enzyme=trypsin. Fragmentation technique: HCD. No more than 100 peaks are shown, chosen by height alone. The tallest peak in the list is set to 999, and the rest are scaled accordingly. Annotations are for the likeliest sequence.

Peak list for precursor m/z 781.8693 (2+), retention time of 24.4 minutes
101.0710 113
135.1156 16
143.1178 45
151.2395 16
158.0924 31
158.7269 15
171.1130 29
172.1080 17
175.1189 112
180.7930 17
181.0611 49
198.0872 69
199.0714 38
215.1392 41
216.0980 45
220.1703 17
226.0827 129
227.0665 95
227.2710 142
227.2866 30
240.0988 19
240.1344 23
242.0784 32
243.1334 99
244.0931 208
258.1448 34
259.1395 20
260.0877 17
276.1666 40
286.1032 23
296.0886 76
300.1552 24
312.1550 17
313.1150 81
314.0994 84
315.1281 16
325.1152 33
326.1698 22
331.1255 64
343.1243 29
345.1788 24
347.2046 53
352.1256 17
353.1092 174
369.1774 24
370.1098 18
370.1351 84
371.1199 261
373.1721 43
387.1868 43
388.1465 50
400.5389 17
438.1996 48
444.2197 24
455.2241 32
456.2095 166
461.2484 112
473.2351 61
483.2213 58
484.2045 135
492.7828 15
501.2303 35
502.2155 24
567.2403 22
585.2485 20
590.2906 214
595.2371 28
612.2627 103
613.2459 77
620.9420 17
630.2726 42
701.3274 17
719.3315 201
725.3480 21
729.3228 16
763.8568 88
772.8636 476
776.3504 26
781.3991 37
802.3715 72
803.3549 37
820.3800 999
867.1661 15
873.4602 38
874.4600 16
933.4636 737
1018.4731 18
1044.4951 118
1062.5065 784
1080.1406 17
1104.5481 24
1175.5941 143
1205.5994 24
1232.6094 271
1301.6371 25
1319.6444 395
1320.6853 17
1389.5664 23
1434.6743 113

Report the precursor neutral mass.
First m/z − 1.00728, then × 2: 1561.724 Da.

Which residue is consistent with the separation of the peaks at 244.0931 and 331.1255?
Gap: 87.0324 | Match: serine (S) | Residue mass: 87.0320

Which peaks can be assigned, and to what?
y7+ (820.3800) | y9+ (1062.5065) | y8+ (933.4636) | p-H2O++ (772.8636) | y12+ (1319.6444) | y11+ (1232.6094) | b4-NH3+ (371.1199) | y5+ (590.2906) | b2+ (244.0931) | y6+ (719.3315) | y10+ (1175.5941) | b5-NH3+ (484.2045) | b2-H2O+ (226.0827) | y9-H2O+ (1044.4951) | y13+ (1434.6743) | a1+ (101.0710) | y4+ (461.2484) | y1+ (175.1189) | b6-H2O+ (612.2627) | LE internal (243.1334) | b2-NH3+ (227.0665) | b3-NH3+ (314.0994) | b4-H2O+ (370.1351) | b3-H2O+ (313.1150) | b6-NH3+ (613.2459) | y7-H2O+ (802.3715) | b3+ (331.1255) | a5+ (473.2351) | b5-H2O+ (483.2213) | y3+ (347.2046) | b4+ (388.1465) | GL-CO internal (143.1178) | a2+ (216.0980) | DSGL internal (373.1721) | SGLE internal (387.1868) | b6+ (630.2726) | IT internal (215.1392) | y2+ (276.1666) | y7-NH3+ (803.3549) | b5+ (501.2303) | SGL internal (258.1448) | DSG-H2O internal (242.0784) | y1-NH3+ (158.0924) | GL internal (171.1130) | y12-H2O+ (1301.6371) | GLE internal (300.1552) | y4-NH3+ (444.2197) | SGL-H2O internal (240.1344) | b7-H2O+ (725.3480) | y2-NH3+ (259.1395) | y6-H2O+ (701.3274) | DSG internal (260.0877) | ENA internal (315.1281)

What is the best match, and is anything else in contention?
  QDSGLEITEENATR (confidence 99%)

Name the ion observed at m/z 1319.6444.
The signal at m/z 1319.6444 is annotated y12+: the last 12 residues (SGLEITEENATR), charge 1+.

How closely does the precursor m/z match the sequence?
The error is +1.3 ppm relative to the theoretical m/z of 781.8683.

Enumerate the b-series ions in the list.
b2, b3, b4, b5 and b6.

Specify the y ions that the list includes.
y1, y2, y3, y4, y5, y6, y7, y8, y9, y10, y11, y12 and y13.